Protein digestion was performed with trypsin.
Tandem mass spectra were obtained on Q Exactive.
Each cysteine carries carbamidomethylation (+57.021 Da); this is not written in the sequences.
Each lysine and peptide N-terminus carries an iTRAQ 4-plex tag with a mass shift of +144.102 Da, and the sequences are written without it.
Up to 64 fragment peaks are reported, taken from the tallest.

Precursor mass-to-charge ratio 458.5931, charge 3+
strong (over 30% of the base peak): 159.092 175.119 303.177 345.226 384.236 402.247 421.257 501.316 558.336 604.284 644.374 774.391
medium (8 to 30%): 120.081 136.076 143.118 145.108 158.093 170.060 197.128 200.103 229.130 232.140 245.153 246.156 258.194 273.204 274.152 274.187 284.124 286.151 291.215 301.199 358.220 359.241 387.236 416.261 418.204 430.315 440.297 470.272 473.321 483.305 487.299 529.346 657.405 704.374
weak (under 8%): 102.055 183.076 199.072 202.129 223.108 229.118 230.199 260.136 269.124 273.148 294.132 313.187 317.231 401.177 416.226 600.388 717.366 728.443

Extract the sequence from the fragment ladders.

Neutral mass 1372.757 Da (precursor m/z 458.5931, 3+).

y ladder from the C-terminus, baseline water + proton = 19.018:
y1 175.119: +156.101 = R
y2 303.177: +128.058 = Q
y3 418.204: +115.027 = D
y4 604.284: +186.080 = W
y5 717.366: +113.082 = L/I
y6 774.391: +57.025 = G
Remainder from the last y ion to MH+: 599.37 = unidentified residues

b ladder (N-terminus first), start = proton (1.007):
b1 202.129: +201.122 = G with the terminal +144.10
b2 301.199: +99.070 = V
b3 402.247: +101.048 = T
b4 501.316: +99.069 = V
b5 600.388: +99.072 = V
b6 657.405: +57.017 = G

The matched peptide is GVTVVGLWDQR, calculated mass 1372.758 Da. The masses do not tell L from I, so that choice is not read from the ladders.

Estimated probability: 0.99
Assignments: 175.12 -> y1+, 303.18 -> y2+, 418.20 -> y3+, 604.28 -> y4+, 717.37 -> y5+, 774.39 -> y6+, 202.13 -> b1+, 301.20 -> b2+, 402.25 -> b3+, 501.32 -> b4+, 600.39 -> b5+, 657.41 -> b6+, 158.09 -> y1-NH3+, 286.15 -> y2-NH3+, 401.18 -> y3-NH3+, 294.13 -> y4-NH3++, 384.24 -> b3-H2O+, 483.31 -> b4-H2O+, 273.20 -> a2+, 473.32 -> a4+, 159.09 -> imm. W, 145.11 -> intact tag